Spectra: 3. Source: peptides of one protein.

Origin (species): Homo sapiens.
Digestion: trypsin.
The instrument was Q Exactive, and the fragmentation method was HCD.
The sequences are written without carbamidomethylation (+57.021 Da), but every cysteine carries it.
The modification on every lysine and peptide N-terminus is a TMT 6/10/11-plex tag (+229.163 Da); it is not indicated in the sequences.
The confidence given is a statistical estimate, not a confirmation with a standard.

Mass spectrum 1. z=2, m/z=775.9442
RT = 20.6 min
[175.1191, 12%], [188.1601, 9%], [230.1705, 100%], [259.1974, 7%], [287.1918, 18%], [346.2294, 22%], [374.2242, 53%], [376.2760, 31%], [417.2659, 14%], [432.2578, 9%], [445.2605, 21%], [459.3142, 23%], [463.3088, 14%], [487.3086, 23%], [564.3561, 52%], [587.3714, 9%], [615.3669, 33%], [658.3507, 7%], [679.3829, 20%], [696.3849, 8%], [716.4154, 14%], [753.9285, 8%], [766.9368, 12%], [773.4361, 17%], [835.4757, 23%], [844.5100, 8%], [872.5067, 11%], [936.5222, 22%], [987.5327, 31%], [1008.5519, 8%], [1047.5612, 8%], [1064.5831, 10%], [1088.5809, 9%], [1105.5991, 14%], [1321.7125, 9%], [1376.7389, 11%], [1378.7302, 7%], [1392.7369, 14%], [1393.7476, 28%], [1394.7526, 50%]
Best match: GSIQTGVDTSK
Assignment confidence: 98%
Fragment annotation: 376.28 y1; 463.31 y2; 564.36 y3; 679.38 y4; 835.48 y6; 936.52 y7; 1064.58 y8; 287.19 b1; 374.22 b2; 487.31 b3; 615.37 b4; 716.42 b5; 773.44 b6; 872.51 b7; 987.53 b8; 1088.58 b9; 1047.56 y8-NH3; 259.20 a1; 346.23 a2; 459.31 a3; 587.37 a4; 844.51 a7; 766.94 precursor-H2O++; 230.17 intact tag
Probably co-isolated: GSAPPGPVPEGSIR [z=2] - 175.12 y1; 432.26 y4; 445.26 b3; 658.35 y6; 696.38 b6; 1008.55 y10; 1105.60 y11

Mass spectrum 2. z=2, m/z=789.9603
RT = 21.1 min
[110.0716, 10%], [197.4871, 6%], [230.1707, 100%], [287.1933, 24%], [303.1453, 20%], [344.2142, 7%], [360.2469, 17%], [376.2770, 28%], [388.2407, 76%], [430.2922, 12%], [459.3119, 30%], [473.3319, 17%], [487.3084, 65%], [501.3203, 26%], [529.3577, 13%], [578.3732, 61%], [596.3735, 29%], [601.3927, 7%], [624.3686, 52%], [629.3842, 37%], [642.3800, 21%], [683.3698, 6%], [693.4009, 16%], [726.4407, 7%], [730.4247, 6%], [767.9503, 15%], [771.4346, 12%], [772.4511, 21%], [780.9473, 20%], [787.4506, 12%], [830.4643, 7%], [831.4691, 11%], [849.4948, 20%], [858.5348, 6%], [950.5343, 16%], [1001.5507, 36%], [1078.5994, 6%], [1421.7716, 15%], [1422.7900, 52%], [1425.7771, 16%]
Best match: GTIQTGVDTTK
Assignment confidence: 99%
Fragment annotation: 376.28 y1; 578.37 y3; 693.40 y4; 849.49 y6; 950.53 y7; 1078.60 y8; 287.19 b1; 388.24 b2; 501.32 b3; 629.38 b4; 730.42 b5; 787.45 b6; 1001.55 b8; 459.31 y2-H2O; 360.25 a2; 473.33 a3; 601.39 a4; 230.17 intact tag

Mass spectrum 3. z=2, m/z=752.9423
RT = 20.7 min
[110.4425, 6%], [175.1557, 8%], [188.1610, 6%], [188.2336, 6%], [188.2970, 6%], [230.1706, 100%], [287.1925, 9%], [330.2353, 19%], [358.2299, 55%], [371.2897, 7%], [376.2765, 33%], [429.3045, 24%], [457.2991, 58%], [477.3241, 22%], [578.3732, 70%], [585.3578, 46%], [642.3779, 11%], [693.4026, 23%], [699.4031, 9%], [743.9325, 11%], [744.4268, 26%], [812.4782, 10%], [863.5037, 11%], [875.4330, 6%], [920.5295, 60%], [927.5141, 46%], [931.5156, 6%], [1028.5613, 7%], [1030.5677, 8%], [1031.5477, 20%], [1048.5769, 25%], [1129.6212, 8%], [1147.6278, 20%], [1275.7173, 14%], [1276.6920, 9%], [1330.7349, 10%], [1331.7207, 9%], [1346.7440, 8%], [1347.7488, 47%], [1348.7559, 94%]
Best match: GAVQGGLDTTK
Assignment confidence: 99%
Fragment annotation: 376.28 y1; 477.32 y2; 578.37 y3; 693.40 y4; 863.50 y6; 920.53 y7; 1048.58 y8; 287.19 b1; 358.23 b2; 457.30 b3; 585.36 b4; 642.38 b5; 699.40 b6; 812.48 b7; 927.51 b8; 1028.56 b9; 1030.57 y8-H2O; 330.24 a2; 429.30 a3; 743.93 precursor-H2O++; 744.43 precursor-NH3++; 230.17 intact tag

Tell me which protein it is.
Perilipin-4 (PLIN4, Q96Q06).

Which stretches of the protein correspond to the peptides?
GSIQTGVDTSK (251-261), GTIQTGVDTTK (350-360), GAVQGGLDTTK (482-492).

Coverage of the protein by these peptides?
covered=33; length=1371 residues; coverage=2%